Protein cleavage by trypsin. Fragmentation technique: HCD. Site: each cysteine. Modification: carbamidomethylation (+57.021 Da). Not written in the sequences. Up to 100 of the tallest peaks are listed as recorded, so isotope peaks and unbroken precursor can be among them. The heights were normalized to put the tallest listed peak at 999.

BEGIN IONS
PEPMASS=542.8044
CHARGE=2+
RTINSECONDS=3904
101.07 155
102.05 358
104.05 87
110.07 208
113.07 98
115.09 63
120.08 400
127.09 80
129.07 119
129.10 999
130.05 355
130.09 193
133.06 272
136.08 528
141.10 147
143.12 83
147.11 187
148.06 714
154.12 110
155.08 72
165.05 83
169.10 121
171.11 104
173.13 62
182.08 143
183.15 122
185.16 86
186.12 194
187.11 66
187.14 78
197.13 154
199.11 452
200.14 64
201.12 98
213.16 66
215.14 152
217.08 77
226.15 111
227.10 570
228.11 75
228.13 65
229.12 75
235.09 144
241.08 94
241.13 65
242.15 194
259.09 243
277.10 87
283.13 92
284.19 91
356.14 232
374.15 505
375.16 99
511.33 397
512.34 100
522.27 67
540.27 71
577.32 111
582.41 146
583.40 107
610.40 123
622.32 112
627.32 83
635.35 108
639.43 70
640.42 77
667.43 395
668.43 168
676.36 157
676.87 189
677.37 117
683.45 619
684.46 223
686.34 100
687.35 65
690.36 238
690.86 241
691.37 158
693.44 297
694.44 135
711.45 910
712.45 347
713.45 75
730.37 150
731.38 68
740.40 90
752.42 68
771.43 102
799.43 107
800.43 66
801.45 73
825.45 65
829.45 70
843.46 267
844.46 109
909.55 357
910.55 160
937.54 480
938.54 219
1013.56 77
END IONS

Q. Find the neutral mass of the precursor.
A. From (m/z − 1.00728) × 2 we get 1083.594 Da.

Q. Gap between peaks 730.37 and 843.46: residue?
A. The residue matching the gap of 113.09 is leucine or isoleucine (L/I), residue mass 113.08.

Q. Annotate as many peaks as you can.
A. 148.06 -> y1 +E, 277.10 -> y2 +E, 374.15 -> y3 +P, 730.37 -> y6 +RVT, 843.46 -> y7 +I, 1013.56 -> y9 +GL, 129.07 -> b2 +AG, 242.15 -> b3 +L, 511.33 -> b5 +IR, 610.40 -> b6 +V, 711.45 -> b7 +T, 937.54 -> b9 +PE, 130.05 -> y1-H2O, 259.09 -> y2-H2O, 356.14 -> y3-H2O, 825.45 -> y7-H2O, 693.44 -> b7-H2O, 101.07 -> a2, 582.41 -> a6, 683.45 -> a7, 909.55 -> a9, 284.19 -> GLI internal, 102.05 -> imm E, 375.16 -> y3 iso1, 512.34 -> b5 iso1, 684.46 -> a7 iso1, 694.44 -> b7-H2O iso1, 712.45 -> b7 iso1, 731.38 -> y6 iso1, 844.46 -> y7 iso1, 910.55 -> a9 iso1, 938.54 -> b9 iso1

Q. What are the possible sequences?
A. AGLIRVTPEE [99%]

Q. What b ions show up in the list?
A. b2, b3, b5, b6, b7 and b9.

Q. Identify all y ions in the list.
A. y1, y2, y3, y6, y7 and y9.